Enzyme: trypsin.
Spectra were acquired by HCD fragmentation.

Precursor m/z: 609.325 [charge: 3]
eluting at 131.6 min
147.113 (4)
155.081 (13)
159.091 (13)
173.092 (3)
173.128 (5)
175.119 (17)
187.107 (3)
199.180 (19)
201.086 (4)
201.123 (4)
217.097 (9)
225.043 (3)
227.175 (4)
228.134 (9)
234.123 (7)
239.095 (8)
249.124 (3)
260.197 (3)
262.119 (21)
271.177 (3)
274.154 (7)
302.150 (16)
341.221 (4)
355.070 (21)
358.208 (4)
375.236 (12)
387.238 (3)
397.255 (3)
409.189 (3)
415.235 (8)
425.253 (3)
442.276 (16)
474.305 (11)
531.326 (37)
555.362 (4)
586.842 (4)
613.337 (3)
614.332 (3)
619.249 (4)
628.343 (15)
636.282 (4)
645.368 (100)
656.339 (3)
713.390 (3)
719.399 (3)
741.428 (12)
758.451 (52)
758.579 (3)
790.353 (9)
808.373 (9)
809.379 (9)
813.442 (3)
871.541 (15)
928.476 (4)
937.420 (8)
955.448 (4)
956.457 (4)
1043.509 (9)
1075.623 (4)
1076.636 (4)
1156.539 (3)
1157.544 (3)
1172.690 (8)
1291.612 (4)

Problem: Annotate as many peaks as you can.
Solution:
m/z 175.119: y1 +R
m/z 375.236: y3 +SL
m/z 474.305: y4 +V
m/z 531.326: y5 +G
m/z 645.368: y6 +N
m/z 758.451: y7 +I
m/z 871.541: y8 +L
m/z 1075.623: y10 +GF
m/z 1172.690: y11 +P
m/z 586.842: y11^2+
m/z 262.119: b2 +FN
m/z 409.189: b3 +F
m/z 808.373: b8
m/z 955.448: b9 +F
m/z 271.177: y2-NH3
m/z 358.208: y3-NH3
m/z 628.343: y6-NH3
m/z 741.428: y7-NH3
m/z 636.282: b6-H2O
m/z 790.353: b8-H2O
m/z 937.420: b9-H2O
m/z 234.123: a2
m/z 155.081: internal PG
m/z 173.128: internal SL-CO
m/z 187.107: internal VS
m/z 199.180: internal LI-CO
m/z 201.123: internal SL
m/z 227.175: internal LI
m/z 228.134: internal IN
m/z 302.150: internal PGF
m/z 341.221: internal LIN
m/z 415.235: internal PGFL
m/z 809.379: b8 iso1
m/z 956.457: b9 iso1
m/z 1076.636: y10 iso1

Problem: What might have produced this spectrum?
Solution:
1. FNFSGTPGFLINGVSLR (confidence 99%)